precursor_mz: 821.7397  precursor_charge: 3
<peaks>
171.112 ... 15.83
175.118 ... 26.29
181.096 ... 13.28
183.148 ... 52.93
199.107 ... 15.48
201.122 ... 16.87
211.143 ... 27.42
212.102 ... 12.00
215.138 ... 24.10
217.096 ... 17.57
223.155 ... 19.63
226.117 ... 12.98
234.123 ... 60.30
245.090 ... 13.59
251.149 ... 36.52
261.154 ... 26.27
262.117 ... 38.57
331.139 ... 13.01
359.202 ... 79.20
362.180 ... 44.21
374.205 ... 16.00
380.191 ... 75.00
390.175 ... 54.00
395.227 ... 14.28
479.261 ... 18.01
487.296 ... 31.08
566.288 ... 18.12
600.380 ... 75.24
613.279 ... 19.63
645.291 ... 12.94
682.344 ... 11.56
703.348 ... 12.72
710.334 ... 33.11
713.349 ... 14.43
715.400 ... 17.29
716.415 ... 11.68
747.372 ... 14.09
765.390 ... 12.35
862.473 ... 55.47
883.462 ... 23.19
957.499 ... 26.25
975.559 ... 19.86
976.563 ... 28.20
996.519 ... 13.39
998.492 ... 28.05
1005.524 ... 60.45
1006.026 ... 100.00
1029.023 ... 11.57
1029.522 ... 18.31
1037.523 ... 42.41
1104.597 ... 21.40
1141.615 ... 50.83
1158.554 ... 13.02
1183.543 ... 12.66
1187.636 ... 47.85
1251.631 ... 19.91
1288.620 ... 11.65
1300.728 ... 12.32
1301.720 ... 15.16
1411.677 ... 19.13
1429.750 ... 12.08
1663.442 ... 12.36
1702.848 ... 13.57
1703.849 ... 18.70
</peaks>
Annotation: 175.118 y1 +R, 359.202 y3 +PS, 487.296 y4 +K, 600.380 y5 +L, 715.400 y6 +D, 862.473 y7 +F, 975.559 y8 +I, 1104.597 y9 +E, 1251.631 y10 +M[Oxidation], 1037.523 y18^2, 262.117 b2 +NF, 390.175 b3 +Q, 1187.636 y10-CH4SO, 1702.848 y15-CH4SO, 1005.524 y18-CH4SO^2, 245.090 b2-NH3, 234.123 a2, 362.180 a3, 395.227 int(PPIS), 613.279 int(PISGEE), 1006.026 y18-CH4SO^2 13C, 1703.849 y15-CH4SO 13C
What it could be:
- NFQPPISGEEIM[Oxidation]EIFDLKPSR [high]
PTMs: oxidation on M12
Elemental formula: C110H171N27O35S
Bonds covered: 11 of 20
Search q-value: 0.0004
Protein: Polynucleotide adenylyltransferase/metal dependent phosphohydrolase (Fjoh_4906, A5FA68)
Position in protein: 432-452
Observed mass: 2462.197 Da
Residues the ladder does not order: N1-F2, P4-I11, P19-S20

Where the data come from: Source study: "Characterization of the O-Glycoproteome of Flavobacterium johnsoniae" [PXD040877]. Biological source: Flavobacterium johnsoniae UW101. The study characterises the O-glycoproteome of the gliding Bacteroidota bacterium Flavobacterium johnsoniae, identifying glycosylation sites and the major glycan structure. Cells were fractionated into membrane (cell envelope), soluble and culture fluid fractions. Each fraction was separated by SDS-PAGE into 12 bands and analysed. Cleaved with trypsin. The data come from Orbitrap Fusion Lumos.